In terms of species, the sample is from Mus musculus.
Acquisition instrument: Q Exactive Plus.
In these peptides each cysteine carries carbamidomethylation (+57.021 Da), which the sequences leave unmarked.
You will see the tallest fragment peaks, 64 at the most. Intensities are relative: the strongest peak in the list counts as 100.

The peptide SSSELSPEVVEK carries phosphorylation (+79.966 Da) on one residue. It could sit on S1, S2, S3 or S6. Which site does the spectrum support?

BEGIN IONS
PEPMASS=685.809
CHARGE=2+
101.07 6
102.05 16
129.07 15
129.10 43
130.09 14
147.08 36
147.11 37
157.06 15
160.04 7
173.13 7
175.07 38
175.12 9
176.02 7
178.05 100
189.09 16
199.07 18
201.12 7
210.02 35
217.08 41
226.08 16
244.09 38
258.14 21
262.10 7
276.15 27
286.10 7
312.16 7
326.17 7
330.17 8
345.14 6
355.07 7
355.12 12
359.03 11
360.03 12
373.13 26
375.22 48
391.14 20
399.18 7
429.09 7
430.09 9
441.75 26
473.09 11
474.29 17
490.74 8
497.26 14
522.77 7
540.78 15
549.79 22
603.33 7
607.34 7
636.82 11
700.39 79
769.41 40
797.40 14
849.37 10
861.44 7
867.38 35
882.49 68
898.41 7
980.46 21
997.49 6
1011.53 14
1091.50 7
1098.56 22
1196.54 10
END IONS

Site assignment: S6 (SSSELS(ph)PEVVEK). b4 at 391.14, y7 at 867.38 and y8 at 980.46 can be explained by S6 but not by S3. b2 at 175.07, y7 at 867.38 and y8 at 980.46 can be explained by S6 but not by S2. The fragment evidence, b2 at 175.07, y7 at 867.38 and y8 at 980.46, agrees with S6 but not with S1.

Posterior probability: 0.99
Explained peaks:
y6: 700.39
y8-H3PO4: 882.49
y3: 375.22
y1-H2O: 129.10
internal-SE: 217.08
y7-H3PO4: 769.41
b3-H2O: 244.09
b2: 175.07
y1: 147.11
a2: 147.08
y7: 867.38
y2: 276.15
b4-H2O: 373.13
y8-H3PO4++: 441.75
y10-H3PO4: 1098.56
y10-H3PO4++: 549.79
y2-H2O: 258.14
y8: 980.46
b4: 391.14
internal-SE-H2O: 199.07
y4: 474.29
immonium E: 102.05
internal-SE-CO: 189.09
b2-H2O: 157.06
y1-NH3: 130.09
y9-H3PO4: 1011.53
p-H3PO4++: 636.82
y7-H2O: 849.37
y10: 1196.54
internal-SEL: 330.17
y8++: 490.74
y9-H2O: 1091.50
b3: 262.10
internal-PEV: 326.17
y5: 603.33
b9-H3PO4: 898.41
internal-SEL-H2O: 312.16
b10-H3PO4: 997.49